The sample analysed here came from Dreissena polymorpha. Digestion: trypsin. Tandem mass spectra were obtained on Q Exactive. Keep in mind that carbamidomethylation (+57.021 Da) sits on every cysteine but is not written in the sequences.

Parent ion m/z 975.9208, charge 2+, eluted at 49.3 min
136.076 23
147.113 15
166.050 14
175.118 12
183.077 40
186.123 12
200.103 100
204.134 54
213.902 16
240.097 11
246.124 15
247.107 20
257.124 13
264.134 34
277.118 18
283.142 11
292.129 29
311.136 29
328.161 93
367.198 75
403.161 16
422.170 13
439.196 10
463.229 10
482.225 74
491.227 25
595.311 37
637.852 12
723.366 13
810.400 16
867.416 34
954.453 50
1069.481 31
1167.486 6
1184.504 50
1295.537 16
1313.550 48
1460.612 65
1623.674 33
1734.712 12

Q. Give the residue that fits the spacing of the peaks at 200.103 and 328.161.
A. The residue mass of glutamine (Q) is 128.059, which matches the gap of 128.058.

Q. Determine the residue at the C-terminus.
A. Lysine, i.e. K.

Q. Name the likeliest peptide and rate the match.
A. AQQYFEDDSGSQIDYGK (confidence 0.99)

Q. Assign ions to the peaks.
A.
- y1, 147.113
- y2, 204.134
- y3, 367.198
- y4, 482.225
- y5, 595.311
- y6, 723.366
- y7, 810.400
- y8, 867.416
- y9, 954.453
- y10, 1069.481
- y11, 1184.504
- y12, 1313.550
- y13, 1460.612
- y14, 1623.674
- b2, 200.103
- b3, 328.161
- b4, 491.227
- y2-H2O, 186.123
- y11-NH3, 1167.486
- y12-H2O, 1295.537
- y15-NH3, 1734.712
- b2-NH3, 183.077
- b3-NH3, 311.136
- a4, 463.229
- internal QQ, 257.124
- internal QY-CO, 264.134
- internal FE, 277.118
- internal QY, 292.129
- internal QYF, 439.196
- imm(Y), 136.076

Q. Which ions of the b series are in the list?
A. b2, b3 and b4.